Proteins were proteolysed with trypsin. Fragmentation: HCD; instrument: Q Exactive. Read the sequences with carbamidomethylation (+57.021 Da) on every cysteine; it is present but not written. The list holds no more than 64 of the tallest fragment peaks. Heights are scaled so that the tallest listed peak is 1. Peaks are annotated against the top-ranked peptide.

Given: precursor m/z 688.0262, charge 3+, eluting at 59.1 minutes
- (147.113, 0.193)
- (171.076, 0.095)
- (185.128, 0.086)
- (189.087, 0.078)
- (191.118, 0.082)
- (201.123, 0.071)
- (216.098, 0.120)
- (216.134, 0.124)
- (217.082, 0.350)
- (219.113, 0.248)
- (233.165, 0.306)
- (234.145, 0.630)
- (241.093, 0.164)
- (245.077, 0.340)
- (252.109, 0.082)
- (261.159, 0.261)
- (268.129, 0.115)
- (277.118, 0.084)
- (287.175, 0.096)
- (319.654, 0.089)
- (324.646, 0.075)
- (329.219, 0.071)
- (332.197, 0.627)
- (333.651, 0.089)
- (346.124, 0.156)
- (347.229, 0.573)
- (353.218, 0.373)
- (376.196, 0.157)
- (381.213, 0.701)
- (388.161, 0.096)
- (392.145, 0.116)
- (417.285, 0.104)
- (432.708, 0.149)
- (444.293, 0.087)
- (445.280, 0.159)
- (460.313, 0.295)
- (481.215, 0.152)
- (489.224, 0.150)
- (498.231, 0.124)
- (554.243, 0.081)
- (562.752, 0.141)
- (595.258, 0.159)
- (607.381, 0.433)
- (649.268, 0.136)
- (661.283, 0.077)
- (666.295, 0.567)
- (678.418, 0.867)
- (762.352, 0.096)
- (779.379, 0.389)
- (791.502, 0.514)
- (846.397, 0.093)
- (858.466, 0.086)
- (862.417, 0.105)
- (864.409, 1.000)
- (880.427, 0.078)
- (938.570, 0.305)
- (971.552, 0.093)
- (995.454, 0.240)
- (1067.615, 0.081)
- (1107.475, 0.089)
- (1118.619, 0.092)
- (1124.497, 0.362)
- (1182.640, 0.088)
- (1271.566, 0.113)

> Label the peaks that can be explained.
| m/z | ion |
|---|---|
| 147.113 | y1 +K |
| 234.145 | y2 +S |
| 347.229 | y3 +L |
| 460.313 | y4 +I |
| 607.381 | y5 +F |
| 678.418 | y6 +A |
| 791.502 | y7 +L |
| 938.570 | y8 +F |
| 1067.615 | y9 +E |
| 1182.640 | y10 +D |
| 216.098 | b2 +NT |
| 481.215 | b4 +QH |
| 595.258 | b5 +N |
| 666.295 | b6 +A |
| 333.651 | b6^2+ |
| 779.379 | b7 +L |
| 880.427 | b8 +T |
| 995.454 | b9 +D |
| 498.231 | b9^2+ |
| 1124.497 | b10 +E |
| 562.752 | b10^2+ |
| 1271.566 | b11 +F |
| 216.134 | y2-H2O |
| 329.219 | y3-H2O |
| 649.268 | b6-NH3 |
| 324.646 | b6-H2O^2+ |
| 762.352 | b7-NH3 |
| 862.417 | b8-H2O |
| 489.224 | b9-H2O^2+ |
| 1107.475 | b10-NH3 |
| 554.243 | b10-NH3^2+ |
| 185.128 | internal AL |
| 189.087 | internal TD-CO |
| 191.118 | internal AF-CO |
| 201.123 | internal LS |
| 217.082 | internal TD |
| 219.113 | internal AF |
| 233.165 | internal FL-CO |
| 245.077 | internal DE |
| 252.109 | internal HN |
| 261.159 | internal FL |
| 277.118 | internal EF |
| 332.197 | internal FLA |
| 346.124 | internal TDE |
| 392.145 | internal DEF |
| 445.280 | internal LAFI |

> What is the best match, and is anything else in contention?
NTQHNALTDEFLAFILSK (prob. 99%)

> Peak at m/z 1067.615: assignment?
The peak at m/z 1067.615 comes from y9, that is, the last 9 residues (EFLAFILSK), charge 1+.

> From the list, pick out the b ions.
b2, b4, b5, b6, b7, b8, b9, b10 and b11.

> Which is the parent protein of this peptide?
Thiamine-binding periplasmic protein (tbpA, B6EPV6), residues 263 to 280.

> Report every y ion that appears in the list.
y1, y2, y3, y4, y5, y6, y7, y8, y9 and y10.